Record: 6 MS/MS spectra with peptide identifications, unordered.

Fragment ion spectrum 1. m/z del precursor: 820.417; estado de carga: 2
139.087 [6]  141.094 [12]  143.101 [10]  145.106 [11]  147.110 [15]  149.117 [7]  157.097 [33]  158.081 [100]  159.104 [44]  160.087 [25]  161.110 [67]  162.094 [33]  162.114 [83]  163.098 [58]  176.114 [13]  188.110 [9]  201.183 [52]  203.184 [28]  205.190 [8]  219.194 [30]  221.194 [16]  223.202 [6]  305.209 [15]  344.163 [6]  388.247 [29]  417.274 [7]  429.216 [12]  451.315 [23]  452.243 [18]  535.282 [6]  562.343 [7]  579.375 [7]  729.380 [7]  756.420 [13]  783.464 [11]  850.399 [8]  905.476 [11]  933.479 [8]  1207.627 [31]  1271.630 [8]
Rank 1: [iTRAQ8plex]-M[Oxidation]M[Oxidation]GSNGFQK[iTRAQ8plex], probability 90%
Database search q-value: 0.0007
Protein: STI1 domain-containing protein (PTTT1_LOCUS31384, A0A8J9X5F8)
Location: 24-32
Interpreted peaks:
y1	451.32
b1	452.24
y4	783.46
b6-CH4SO	850.40
y2-NH3	562.34
y2	579.38
b2-CH4SO	535.28

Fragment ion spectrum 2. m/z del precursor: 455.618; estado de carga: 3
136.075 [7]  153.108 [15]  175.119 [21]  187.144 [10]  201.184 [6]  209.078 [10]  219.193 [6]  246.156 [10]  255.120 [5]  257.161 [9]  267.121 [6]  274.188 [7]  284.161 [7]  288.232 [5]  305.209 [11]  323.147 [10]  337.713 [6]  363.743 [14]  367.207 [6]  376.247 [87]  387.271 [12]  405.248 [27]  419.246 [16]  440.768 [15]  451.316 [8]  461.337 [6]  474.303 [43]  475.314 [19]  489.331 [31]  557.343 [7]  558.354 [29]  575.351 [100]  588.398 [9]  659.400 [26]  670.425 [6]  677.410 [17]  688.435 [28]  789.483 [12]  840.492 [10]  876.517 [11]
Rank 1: [iTRAQ8plex]-ALSTLTSIVR, probability 99%
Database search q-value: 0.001
Protein: Uncharacterized protein (PHATRDRAFT_42689, B7FP70)
Location: 1059-1068
Interpreted peaks:
y5	575.35
b1	376.25
y4	474.30
b2	489.33
b3-H2O	558.35
y6	688.44
b4-H2O	659.40
y1	175.12
b4	677.41
y3	387.27
y7	789.48
y8	876.52
y2-NH3	257.16
y2	274.19
y5-H2O	557.34
y6-H2O	670.43
a2	461.34

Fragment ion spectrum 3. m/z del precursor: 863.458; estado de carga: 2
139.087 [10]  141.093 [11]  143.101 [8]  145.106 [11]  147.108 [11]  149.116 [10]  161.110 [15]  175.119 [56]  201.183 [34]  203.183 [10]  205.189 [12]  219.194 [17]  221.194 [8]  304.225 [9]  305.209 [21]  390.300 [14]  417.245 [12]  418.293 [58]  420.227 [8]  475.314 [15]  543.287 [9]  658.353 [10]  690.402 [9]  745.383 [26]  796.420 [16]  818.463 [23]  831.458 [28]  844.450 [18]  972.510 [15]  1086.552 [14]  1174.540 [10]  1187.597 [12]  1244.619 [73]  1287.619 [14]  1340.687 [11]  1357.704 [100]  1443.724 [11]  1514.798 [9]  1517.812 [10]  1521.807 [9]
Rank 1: [iTRAQ8plex]-LGTNQVSSAM[Oxidation]LER, probability 99%
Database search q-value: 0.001
Protein: Uncharacterized protein (PTTT1_LOCUS33242, A0A8J9T7E9)
Location: 341-353
Interpreted peaks:
y12-CH4SO	1244.62
b1	418.29
y1	175.12
precursor-CH4SO^2	831.46
y7-CH4SO	745.38
b5	818.46
intact tag	305.21
y8-CH4SO	844.45
b2	475.31
y9-CH4SO	972.51
a1	390.30
y10-CH4SO	1086.55
y11-CH4SO	1187.60
y3	417.25
b4	690.40

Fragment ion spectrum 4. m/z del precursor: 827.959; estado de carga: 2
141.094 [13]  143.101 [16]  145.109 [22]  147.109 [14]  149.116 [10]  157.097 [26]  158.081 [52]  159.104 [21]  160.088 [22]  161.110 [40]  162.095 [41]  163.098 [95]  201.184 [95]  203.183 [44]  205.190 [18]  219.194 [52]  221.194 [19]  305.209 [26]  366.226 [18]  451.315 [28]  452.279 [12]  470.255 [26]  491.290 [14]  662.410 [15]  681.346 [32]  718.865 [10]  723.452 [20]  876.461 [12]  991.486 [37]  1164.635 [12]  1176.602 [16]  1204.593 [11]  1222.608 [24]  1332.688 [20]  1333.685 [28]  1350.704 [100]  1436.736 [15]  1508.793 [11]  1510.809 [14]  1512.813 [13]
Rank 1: [iTRAQ8plex]-WGGRDDNVK[iTRAQ8plex], probability 90%
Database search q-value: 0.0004
Protein: Fructose-bisphosphate aldolase (PTTT1_LOCUS32961, A0A8J9TRB0)
Location: 258-266
Interpreted peaks:
b6	991.49
y1	451.32
intact tag	305.21
a8	1176.60
b1	491.29
y8	1164.64
b5	876.46
b8	1204.59

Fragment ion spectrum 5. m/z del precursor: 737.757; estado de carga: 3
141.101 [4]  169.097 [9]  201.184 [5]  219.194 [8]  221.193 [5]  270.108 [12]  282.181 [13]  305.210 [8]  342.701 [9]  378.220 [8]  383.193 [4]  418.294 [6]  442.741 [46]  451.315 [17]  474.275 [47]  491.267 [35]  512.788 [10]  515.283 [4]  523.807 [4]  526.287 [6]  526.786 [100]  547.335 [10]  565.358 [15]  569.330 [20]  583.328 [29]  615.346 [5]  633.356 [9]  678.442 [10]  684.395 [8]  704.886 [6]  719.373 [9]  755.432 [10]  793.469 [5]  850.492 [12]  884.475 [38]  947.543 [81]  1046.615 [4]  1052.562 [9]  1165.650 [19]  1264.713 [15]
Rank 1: [iTRAQ8plex]-LEHAEPALVPGDLNK[iTRAQ8plex], probability 99%
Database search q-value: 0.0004
Protein: Prolyl 4-hydroxylase alpha subunit (PTTT1_LOCUS35464, A0A8J9SBU9)
Location: 31-45
Interpreted peaks:
b7^2	526.79
y6	947.54
y6^2	474.28
b5^2	442.74
b5	884.48
b6^2	491.27
b8^2	583.33
b8	1165.65
y1	451.32
b9	1264.71
y2	565.36
int. PAL	282.18
int. PGD	270.11
y5	850.49
b2	547.34
y3	678.44
b4	755.43
int. PA	169.10
b3^2	342.70
b7	1052.56
b3	684.40
b4^2	378.22
intact tag	305.21
b1	418.29
y4	793.47
y7	1046.62
int. PA-CO	141.10
int. PGDL	383.19
y7^2	523.81

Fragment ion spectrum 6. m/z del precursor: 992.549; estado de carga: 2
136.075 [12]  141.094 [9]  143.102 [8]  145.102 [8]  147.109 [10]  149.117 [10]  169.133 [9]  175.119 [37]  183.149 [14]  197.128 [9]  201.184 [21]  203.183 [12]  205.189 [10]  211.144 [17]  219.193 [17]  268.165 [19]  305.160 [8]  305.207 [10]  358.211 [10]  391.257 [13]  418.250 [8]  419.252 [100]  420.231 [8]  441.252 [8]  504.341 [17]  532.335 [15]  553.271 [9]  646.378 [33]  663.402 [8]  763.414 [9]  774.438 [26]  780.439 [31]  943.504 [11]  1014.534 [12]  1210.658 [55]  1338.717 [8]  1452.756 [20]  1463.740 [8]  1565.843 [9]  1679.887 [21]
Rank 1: [iTRAQ8plex]-NINQPVAYPIFTFR, probability 99%
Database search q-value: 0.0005
Protein: Cytochrome b559 subunit beta (psbF, A0T0A4)
Location: 4-17
Interpreted peaks:
b1	419.25
y10	1210.66
y1	175.12
b3	646.38
y6	780.44
b4	774.44
y12	1452.76
int. PVA	268.17
int. PI	211.14
a2	504.34
b2	532.34
int. PI-CO	183.15
a1	391.26
y8	1014.53
Y immonium	136.08
y7	943.50
int. PIF	358.21
y6-NH3	763.41
y4-NH3	553.27
int. PV-CO	169.13
int. PV	197.13
y13	1565.84
y2-NH3	305.16
y11	1338.72

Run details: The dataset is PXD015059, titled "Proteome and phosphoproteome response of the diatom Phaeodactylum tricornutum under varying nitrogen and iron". The sample was taken from Phaeodactylum tricornutum. Proteins were cut into peptides with trypsin. Instrument for these spectra: LTQ Orbitrap Velos.